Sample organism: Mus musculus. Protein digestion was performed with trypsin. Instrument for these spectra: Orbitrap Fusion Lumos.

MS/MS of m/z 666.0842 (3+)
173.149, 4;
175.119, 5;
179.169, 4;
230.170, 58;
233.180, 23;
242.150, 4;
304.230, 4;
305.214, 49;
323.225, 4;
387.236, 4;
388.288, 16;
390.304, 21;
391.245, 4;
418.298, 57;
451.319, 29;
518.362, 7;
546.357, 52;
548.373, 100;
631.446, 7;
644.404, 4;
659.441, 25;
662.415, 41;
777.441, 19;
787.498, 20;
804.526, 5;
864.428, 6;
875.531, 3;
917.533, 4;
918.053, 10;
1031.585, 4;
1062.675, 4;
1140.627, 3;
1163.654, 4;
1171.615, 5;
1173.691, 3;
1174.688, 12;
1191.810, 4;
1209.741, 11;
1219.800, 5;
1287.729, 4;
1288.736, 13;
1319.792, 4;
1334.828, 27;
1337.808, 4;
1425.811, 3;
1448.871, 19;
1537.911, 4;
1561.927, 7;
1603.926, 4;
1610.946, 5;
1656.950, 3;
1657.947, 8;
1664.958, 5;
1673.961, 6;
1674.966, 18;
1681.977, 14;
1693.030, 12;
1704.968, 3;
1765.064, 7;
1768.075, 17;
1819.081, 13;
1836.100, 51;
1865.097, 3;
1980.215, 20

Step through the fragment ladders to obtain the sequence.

Charge 3+ and m/z 666.0842 put the neutral mass of the precursor at 1995.231 Da.

y ladder, starting at 19.018 for water plus a proton, read from the C-terminus:
y1 451.319: +432.301 = K(+304.21)
y2 548.373: +97.054 = P
y3 662.415: +114.042 = N
y4 777.441: +115.026 = D
y5 1209.741: +432.300 = K(+304.21)
y6 1337.808: +128.067 = Q
Step from the final y ion to the whole peptide (MH+): 658.43 = a stretch that the mass alone does not identify

For the b series, read from the N-terminus and start from a proton (1.007):
b1 418.298: +417.291 = L/I with the terminal +304.21
b2 546.357: +128.059 = Q
b3 659.441: +113.084 = L/I
b4 787.498: +128.057 = Q
b5 1219.800: +432.302 = K(+304.21)
b6 1334.828: +115.028 = D
b7 1448.871: +114.043 = N
Between the last b ion and the whole peptide (MH+ - H2O): 529.36 = a gap (could be K(+304.21) + P, in either order)

The peptide matched here is (tmtpro)-LQIQK(tmtpro)DNPK(tmtpro); its mass is calculated as 1995.230 Da. Telling L from I takes more than these masses.

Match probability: 99%
Annotation:
y2: 548.373
b1: 418.298
b2: 546.357
whole tag: 305.214
y3: 662.415
y1: 451.319
b6: 1334.828
b3: 659.441
a1: 390.304
b4: 787.498
b7: 1448.871
y4: 777.441
y5: 1209.741
a3: 631.446
y8-NH3: 1561.927
a2: 518.362
b5: 1219.800
y3-H2O: 644.404
y6-H2O: 1319.792
internal QI: 242.150
a5: 1191.810
y6: 1337.808